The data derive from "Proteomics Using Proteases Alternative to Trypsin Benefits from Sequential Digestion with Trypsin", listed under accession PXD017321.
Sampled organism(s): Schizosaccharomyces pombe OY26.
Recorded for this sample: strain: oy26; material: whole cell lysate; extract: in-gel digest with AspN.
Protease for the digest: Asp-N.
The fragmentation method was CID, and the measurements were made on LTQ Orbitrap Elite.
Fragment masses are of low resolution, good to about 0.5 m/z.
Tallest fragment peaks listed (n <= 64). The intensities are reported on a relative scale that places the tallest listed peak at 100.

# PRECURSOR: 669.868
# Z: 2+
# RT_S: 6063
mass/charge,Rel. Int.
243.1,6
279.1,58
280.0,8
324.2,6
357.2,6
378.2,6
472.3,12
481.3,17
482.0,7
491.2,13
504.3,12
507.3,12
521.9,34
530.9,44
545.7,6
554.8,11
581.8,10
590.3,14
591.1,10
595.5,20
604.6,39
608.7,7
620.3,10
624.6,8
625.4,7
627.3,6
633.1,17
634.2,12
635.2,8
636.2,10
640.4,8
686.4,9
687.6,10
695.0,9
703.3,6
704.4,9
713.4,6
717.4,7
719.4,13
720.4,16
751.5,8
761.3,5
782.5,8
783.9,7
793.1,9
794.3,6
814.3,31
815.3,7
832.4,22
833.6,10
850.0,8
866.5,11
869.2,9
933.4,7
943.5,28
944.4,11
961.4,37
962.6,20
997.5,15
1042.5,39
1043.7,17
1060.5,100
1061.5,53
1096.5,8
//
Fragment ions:
  279.1 y2 +FL
  378.2 y3 +V
  507.3 y4 +E
  782.5 y7 +FGA
  869.2 y8 +S
  997.5 y9 +K
  1096.5 y10 +V
  243.1 b2 +EL
  704.4 b6
  761.3 b7 +G
  832.4 b8 +A
  961.4 b9 +E
  481.3 b9^2
  1060.5 b10 +V
  530.9 b10^2
  604.6 b11^2 +F
  324.2 b3-H2O
  686.4 b6-H2O
  814.3 b8-H2O
  943.5 b9-H2O
  1042.5 b10-H2O
  833.6 b8 isotope
  962.6 b9 isotope
  1043.7 b10-H2O isotope
  1061.5 b10 isotope
Assignment: ELVKSFGAEVFL
Assignment confidence: very strong
Elemental formula: C64H99N13O18; Intensity explained: 60%; Cleavages seen: 10 of 11; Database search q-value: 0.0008; Protein match: Alcohol dehydrogenase (adh1, P00332); Observed mass: 1337.721 Da; Order not shown by the fragments: E1-L2